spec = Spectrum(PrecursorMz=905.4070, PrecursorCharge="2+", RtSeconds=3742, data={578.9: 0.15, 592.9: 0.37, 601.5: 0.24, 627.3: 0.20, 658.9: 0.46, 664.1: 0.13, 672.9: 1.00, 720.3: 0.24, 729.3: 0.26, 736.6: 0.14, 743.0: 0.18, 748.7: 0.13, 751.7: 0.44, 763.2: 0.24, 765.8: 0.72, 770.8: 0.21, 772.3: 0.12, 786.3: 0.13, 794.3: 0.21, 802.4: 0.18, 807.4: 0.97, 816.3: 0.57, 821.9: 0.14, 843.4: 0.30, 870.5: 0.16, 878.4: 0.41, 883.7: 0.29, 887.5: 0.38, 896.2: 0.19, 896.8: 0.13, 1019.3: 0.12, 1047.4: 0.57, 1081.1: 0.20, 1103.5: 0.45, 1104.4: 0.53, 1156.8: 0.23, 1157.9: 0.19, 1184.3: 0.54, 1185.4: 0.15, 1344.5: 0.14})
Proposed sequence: (tmt)-NANSLGGGFHC(cam)WTC(cam) (0.98)
Modified residues: a TMT 6/10/11-plex tag on the N-terminus, carbamidomethylation on C11 and carbamidomethylation on C14; Elemental formula: C74[13C]4H113N22[15N]O23S2; Calculated monoisotopic mass: 1808.7926 Da; Mass error: +3.8 ppm; Explained intensity: 36%; Bond coverage: 8 of 13; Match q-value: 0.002; Protein's organism: Homo sapiens; Precursor neutral mass: 1808.799 Da; Termini: one end was not made by the enzyme
Identified fragments: b10++ 592.9 | b11++ 672.9 | b5+ 729.3 | y5+ 763.2 | b12++ 765.8 | b6+ 786.3 | b13++ 816.3 | b7+ 843.4 | precursor-H2O++ 896.2 | b9+ 1047.4 | b11+ 1344.5

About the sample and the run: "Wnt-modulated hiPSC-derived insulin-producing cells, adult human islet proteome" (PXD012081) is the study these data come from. Sample: Homo sapiens. Recorded for this sample: run type: fraction series; material: hiPSC-derived pancreatic endocrine cells and adult pancreatic islets (mixed in TMT pool); extract: basic pH reversed-phase peptide fraction. The protease here was trypsin. Acquisition: CID on Orbitrap Fusion. MS2 resolution: low (0.5 m/z tolerance).